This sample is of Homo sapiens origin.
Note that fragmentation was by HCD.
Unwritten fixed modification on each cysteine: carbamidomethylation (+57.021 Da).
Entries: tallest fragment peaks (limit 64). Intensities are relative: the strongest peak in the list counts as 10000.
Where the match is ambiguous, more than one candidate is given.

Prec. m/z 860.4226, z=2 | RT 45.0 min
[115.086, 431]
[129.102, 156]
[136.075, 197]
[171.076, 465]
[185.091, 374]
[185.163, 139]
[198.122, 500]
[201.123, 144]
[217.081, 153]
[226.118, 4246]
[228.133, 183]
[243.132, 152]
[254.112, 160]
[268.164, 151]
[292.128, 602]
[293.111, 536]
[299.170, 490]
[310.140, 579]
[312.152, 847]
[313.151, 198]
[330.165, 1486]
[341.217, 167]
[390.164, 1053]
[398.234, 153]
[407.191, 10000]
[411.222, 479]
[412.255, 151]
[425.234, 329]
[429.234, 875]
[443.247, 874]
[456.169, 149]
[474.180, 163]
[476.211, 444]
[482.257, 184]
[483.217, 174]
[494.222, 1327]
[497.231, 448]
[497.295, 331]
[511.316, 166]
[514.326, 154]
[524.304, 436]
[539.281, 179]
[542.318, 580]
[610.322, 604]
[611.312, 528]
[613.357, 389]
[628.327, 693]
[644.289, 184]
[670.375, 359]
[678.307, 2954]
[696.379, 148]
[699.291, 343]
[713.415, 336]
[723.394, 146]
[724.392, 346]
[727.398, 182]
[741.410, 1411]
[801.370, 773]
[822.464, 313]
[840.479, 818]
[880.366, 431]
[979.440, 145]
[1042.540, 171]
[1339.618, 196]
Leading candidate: LSELVQAVSDPSSPQY (high)
Elemental formula: C75H118N18O28; Mass error: -3.3 ppm; Backbone bonds with an ion: 11 of 15
Matched peaks: 136.075 -> imm(Y) | 185.091 -> int. PS | 198.122 -> int. PQ-CO | 201.123 -> b2 | 217.081 -> int. SE | 226.118 -> int. PQ | 228.133 -> int. VQ | 243.132 -> int. EL | 292.128 -> y2-H2O | 293.111 -> y2-NH3 | 299.170 -> int. VQA | 310.140 -> y2 | 312.152 -> b3-H2O | 313.151 -> int. SPQ | 330.165 -> b3 | 341.217 -> int. LVQ | 390.164 -> y3-NH3 | 407.191 -> y3 | 412.255 -> int. LVQA | 425.234 -> b4-H2O | 429.234 -> int. SELV | 443.247 -> b4 | 476.211 -> y4-H2O | 494.222 -> y4 | 497.231 -> int. PSSPQ | 524.304 -> b5-H2O | 542.318 -> b5 | 670.375 -> b6 | 678.307 -> y6 | 713.415 -> a7 | 723.394 -> b7-H2O | 724.392 -> b7-NH3 | 741.410 -> b7 | 822.464 -> b8-H2O | 840.479 -> b8 | 880.366 -> y8 | 979.440 -> y9 | 1042.540 -> b10